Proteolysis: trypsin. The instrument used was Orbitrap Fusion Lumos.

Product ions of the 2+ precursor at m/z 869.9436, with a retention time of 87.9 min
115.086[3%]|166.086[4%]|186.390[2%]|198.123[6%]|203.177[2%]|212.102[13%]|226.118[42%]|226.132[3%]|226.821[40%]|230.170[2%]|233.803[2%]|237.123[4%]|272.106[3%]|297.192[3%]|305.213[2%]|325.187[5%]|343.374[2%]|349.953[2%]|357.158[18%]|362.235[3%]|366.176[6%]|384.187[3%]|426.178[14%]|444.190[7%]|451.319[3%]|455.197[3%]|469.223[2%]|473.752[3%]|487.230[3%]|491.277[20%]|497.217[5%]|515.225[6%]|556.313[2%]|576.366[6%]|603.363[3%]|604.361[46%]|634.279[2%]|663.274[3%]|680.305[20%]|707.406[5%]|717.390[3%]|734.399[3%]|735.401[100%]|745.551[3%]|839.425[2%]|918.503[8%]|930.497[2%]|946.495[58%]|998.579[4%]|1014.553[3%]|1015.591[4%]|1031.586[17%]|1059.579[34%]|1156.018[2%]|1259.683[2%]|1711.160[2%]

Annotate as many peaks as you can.
y1 at 166.086, y2 at 237.123, y4 at 455.197, y6 at 680.305, b1 at 362.235, b2 at 491.277, b3 at 604.361, b4 at 735.401, b6 at 946.495, b7 at 1059.579, y6-NH3 at 663.274, b4-H2O at 717.390, a3 at 576.366, a4 at 707.406, a6 at 918.503, a7 at 1031.586, internal-PQ-CO at 198.123, internal-PN at 212.102, internal-PQ at 226.118, internal-PNI at 325.187, internal-PQM at 357.158, internal-PQMS at 444.190, internal-PQMSA at 515.225, whole tag at 305.213

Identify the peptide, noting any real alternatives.
(tmtpro)-GEIMPNIPQMSAF, very high, 99%

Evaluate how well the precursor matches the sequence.
Referenced to the computed m/z of 869.9450, the error is -1.6 ppm.

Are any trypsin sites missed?
None were missed.